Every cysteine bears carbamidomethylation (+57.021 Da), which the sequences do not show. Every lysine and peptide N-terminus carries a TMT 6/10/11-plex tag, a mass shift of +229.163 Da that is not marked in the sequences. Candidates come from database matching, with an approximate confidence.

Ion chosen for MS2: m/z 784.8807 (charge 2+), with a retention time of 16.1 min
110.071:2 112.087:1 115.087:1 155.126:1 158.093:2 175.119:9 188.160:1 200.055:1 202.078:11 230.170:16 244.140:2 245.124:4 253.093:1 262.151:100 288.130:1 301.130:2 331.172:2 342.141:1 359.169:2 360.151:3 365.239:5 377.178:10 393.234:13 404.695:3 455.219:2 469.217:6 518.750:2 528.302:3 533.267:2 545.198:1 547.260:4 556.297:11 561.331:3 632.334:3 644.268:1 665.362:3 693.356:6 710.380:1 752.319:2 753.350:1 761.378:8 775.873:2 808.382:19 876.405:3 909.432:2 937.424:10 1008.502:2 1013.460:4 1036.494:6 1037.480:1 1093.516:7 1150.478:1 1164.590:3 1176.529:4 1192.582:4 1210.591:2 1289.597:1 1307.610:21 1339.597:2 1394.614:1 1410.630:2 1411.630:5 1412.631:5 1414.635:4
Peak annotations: 110.071 -> H immonium, 112.087 -> R-17 immonium, 158.093 -> y(1)-17, 175.119 -> y(1), 230.170 -> tag ion, 244.140 -> y(2)-18, 245.124 -> y(2)-17, 253.093 -> int HD, 262.151 -> y(2), 301.130 -> int YH, 359.169 -> y(3)-18, 360.151 -> y(3)-17, 365.239 -> a(1), 377.178 -> y(3), 393.234 -> b(1), 469.217 -> b(5)^2, 518.750 -> b(6)^2, 528.302 -> a(2), 533.267 -> y(5), 545.198 -> int YHDE, 547.260 -> b(7)^2, 556.297 -> b(2), 632.334 -> y(6), 665.362 -> a(3), 693.356 -> b(3), 761.378 -> y(7), 775.873 -> p-18^2, 808.382 -> b(4), 876.405 -> y(8), 909.432 -> a(5), 937.424 -> b(5), 1008.502 -> a(6), 1013.460 -> y(9), 1036.494 -> b(6), 1093.516 -> b(7), 1164.590 -> a(8), 1176.529 -> y(10), 1192.582 -> b(8), 1289.597 -> b(9)-18, 1307.610 -> b(9)
Candidates, best first:
1) YYHDEVGVN(deam)SR, probability 99%
Modified residues: deamidation on N9 | Molecular formula: C66[13C]4H102N17[15N]O23 | Theoretical neutral mass: 1567.7470 Da | Error: -0.1 ppm | Matched intensity: 84% | Bond coverage: 10 of 10 | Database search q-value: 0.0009 | Neutral mass: 1567.747 Da | Order taken from the database: none

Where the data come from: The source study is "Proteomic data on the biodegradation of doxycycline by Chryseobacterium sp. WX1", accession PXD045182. The sample was taken from Chryseobacterium sp. P567. Recorded for this sample: strain: WX1; material: cells; time: 24 h; medium: doxycycline degradation medium. Digested with trypsin. For these measurements the instrument was Orbitrap Exploris 480 and fragmentation was done by HCD.